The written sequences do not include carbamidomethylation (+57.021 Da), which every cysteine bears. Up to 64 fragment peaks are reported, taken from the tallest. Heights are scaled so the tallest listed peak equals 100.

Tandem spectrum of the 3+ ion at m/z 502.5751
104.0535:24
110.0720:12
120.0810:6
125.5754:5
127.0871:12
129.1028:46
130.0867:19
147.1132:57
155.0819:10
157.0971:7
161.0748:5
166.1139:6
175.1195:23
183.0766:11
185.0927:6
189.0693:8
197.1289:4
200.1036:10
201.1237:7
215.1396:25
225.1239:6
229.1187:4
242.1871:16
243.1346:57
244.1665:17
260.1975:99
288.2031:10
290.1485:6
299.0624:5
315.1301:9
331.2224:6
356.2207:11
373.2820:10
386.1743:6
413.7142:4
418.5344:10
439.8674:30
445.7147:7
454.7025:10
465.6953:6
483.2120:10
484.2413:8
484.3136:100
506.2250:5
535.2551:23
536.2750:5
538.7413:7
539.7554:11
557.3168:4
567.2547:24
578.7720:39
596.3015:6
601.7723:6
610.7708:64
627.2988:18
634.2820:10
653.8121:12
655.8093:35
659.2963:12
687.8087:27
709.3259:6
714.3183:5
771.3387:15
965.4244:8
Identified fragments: 175.1195 (y1 +R), 290.1485 (y2 +D), 506.2250 (y4 +SE), 634.2820 (y5 +Q), 771.3387 (y6 +H), 386.1743 (y6++), 454.7025 (y7++ +H), 965.4244 (y8 +G), 483.2120 (y8++), 539.7554 (y9++ +I), 596.3015 (y10++ +I), 653.8121 (y11++ +D), 200.1036 (b2 +AQ), 315.1301 (b3 +D), 709.3259 (y12-NH3++), 183.0766 (b2-NH3), 535.2551 (b10-H2O++), 110.0720 (Imm-H)
Proposed peptides: {"AQDIIGHHQSEDR": "99%"}
Modifications: none; Formula: C61H96N22O23; Backbone bonds with an ion: 10 of 12; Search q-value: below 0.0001; From protein: Zinc finger CCCH domain-containing protein 13 (ZC3H13, Q5T200)

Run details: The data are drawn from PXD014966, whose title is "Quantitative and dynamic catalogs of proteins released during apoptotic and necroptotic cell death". The sample derives from Homo sapiens. Experimental condition: treatment: vehicle (DMSO); time: 7 h; method: label-free. Proteins were digested with trypsin. Fragmentation technique: HCD.